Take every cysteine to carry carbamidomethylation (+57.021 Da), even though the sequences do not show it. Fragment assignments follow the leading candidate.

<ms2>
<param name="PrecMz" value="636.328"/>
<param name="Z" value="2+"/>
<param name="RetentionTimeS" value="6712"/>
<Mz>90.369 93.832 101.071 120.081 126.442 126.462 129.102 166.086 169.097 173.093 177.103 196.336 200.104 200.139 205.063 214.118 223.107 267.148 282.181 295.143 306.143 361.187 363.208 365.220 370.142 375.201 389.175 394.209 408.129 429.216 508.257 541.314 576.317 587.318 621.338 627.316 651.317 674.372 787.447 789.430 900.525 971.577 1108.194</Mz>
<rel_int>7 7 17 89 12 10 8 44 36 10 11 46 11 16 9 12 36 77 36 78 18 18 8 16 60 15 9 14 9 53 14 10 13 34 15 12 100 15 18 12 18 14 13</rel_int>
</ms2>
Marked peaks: 166.086 = y1 +F, 223.107 = y2 +G, 370.142 = y3 +M[+15.9949], 651.317 = y6 +PAI, 295.143 = b2 +FF, 394.209 = b3 +V, 508.257 = b4 +N, 621.338 = b5 +I, 789.430 = b7 +PA, 306.143 = y3-CH4SO, 587.318 = y6-CH4SO, 267.148 = a2, 627.316 = p-H2O²⁺, 169.097 = PA internal, 205.063 = M[+15.9949]G internal, 214.118 = VN internal, 282.181 = IPA internal, 361.187 = FVN internal, 429.216 = PAIM[+15.9949] internal, 120.081 = imm. F
Possible sequences:
1. FFVNIPAIM[+15.9949]GF [very high, 99%]
Mods: oxidation on M9; Molecular formula: C63H90N12O14S; Bonds covered: 8 of 10; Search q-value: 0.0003; Protein's organism: Sordaria macrospora; Observed mass: 1270.641 Da; Specificity: one end was not made by the enzyme; Order taken from the database: P6-A7

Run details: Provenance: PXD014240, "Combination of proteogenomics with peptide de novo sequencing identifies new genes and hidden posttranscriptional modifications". Source species: Sordaria macrospora. Proteins were proteolysed with trypsin.